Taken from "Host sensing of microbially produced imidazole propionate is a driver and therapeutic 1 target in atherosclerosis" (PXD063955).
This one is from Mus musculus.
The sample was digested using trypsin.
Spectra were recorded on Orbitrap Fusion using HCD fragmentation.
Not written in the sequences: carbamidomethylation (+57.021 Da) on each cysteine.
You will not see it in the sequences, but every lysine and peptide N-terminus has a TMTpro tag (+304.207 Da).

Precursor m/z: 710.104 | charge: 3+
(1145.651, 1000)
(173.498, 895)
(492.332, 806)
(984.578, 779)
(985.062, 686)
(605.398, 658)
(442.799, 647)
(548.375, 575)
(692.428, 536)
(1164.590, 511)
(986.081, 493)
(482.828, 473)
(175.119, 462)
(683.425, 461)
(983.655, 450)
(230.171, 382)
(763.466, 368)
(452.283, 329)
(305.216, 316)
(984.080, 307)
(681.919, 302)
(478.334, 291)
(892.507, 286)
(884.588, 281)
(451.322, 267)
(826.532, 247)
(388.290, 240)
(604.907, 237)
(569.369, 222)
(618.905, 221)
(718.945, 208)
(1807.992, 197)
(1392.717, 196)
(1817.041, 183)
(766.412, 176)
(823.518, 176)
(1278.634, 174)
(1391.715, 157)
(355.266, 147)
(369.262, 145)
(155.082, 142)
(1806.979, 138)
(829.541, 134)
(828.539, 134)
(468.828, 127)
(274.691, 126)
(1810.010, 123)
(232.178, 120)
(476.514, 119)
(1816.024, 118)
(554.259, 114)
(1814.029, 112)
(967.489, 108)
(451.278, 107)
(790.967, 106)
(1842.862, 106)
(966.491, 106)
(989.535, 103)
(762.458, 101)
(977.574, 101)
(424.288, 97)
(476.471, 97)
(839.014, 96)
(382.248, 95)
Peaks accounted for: 451.322 is y1 +K; 548.375 is y2 +P; 274.691 is y2^2+; 605.398 is y3 +G; 692.428 is y4 +S; 763.466 is y5 +A; 892.507 is y6 +E; 1145.651 is y9 +PGV; 839.014 is y11^2+ +KV; 452.283 is b1 +F; 884.588 is b2 +K; 442.799 is b2^2+; 983.655 is b3 +V; 492.332 is b3^2+; 569.369 is b5^2+ +PG; 618.905 is b6^2+ +V; 683.425 is b7^2+ +E; 718.945 is b8^2+ +A; 762.458 is b9^2+ +S; 790.967 is b10^2+ +G; 424.288 is a1; 155.082 is internal PG; 305.216 is whole tag
Peptide: FKVPGVEASGPK
Reliability: 0.99
PTMs: only the fixed ones; Monoisotopic mass: 2127.2874 Da; Explained intensity: 46%; Protein match: AHNAK nucleoprotein (Ahnak, E9Q616); Species: Mus musculus; Observed mass: 2127.290 Da